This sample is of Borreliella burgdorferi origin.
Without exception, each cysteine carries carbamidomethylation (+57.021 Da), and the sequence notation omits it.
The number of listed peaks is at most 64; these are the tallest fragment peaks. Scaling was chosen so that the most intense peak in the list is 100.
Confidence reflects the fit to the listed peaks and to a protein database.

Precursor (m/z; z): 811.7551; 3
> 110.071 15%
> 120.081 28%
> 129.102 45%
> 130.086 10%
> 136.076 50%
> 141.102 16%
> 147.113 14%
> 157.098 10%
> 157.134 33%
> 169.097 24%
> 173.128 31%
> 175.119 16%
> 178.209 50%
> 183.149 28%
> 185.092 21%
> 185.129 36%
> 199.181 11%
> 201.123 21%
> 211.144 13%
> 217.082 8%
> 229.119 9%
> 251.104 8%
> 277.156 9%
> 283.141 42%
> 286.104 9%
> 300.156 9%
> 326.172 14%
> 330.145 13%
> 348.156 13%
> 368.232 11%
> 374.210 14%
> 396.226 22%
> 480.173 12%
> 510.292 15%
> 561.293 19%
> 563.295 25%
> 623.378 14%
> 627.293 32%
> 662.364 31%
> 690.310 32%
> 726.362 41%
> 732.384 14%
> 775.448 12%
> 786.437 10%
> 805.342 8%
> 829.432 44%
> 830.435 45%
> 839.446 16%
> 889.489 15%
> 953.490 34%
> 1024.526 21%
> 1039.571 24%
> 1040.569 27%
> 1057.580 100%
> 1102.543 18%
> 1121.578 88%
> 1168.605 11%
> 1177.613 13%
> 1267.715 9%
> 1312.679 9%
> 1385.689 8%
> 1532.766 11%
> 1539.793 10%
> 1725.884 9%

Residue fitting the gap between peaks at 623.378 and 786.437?
Subtraction gives 163.059, which matches the residue mass of tyrosine (Y) (163.063).

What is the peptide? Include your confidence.
  AIIDPIYSNDPIPANLVGM[+15.9949]TFR, 99%

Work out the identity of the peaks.
120.081 -> F immonium, 136.076 -> Y immonium, 157.134 -> a2, 175.119 -> y1, 185.129 -> b2, 283.141 -> internal PAN, 326.172 -> internal IDP, 374.210 -> internal PIY, 396.226 -> internal IPAN, 480.173 -> internal YSND, 510.292 -> b5, 561.293 -> y10 2+, 563.295 -> y5-CH4SO, 623.378 -> b6, 627.293 -> y5, 662.364 -> y6-CH4SO, 690.310 -> internal PIYSND, 726.362 -> y6, 775.448 -> y7-CH4SO, 786.437 -> b7, 839.446 -> y7, 889.489 -> y8-CH4SO, 953.490 -> y8, 1024.526 -> y9, 1057.580 -> y10-CH4SO, 1102.543 -> b10, 1121.578 -> y10, 1267.715 -> y12-CH4SO, 1312.679 -> b12

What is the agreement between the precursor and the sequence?
The calculated value is m/z 811.7543, and the resulting error is +1.0 ppm.

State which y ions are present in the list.
y1, y5, y6, y7, y8, y9 and y10.

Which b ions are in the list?
b2, b5, b6, b7, b10 and b12.